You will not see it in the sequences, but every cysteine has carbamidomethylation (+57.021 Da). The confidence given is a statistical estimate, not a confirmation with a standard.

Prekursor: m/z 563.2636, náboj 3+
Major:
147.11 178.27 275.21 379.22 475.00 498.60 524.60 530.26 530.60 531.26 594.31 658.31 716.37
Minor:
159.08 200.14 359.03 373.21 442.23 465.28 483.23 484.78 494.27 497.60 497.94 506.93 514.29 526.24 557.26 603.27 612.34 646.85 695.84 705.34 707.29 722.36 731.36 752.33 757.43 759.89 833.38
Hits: no peptide assigned
Precursor neutral mass: 1686.769 Da

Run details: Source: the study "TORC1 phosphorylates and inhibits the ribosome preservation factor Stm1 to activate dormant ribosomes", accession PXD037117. The study's record names Saccharomyces cerevisiae and Homo sapiens. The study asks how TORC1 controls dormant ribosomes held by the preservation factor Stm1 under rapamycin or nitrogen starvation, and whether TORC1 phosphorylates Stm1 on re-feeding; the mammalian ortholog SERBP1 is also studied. The sample: extract: phosphopeptides (Fe(III)-IMAC enrichment). Spectra were acquired on Orbitrap Fusion Lumos.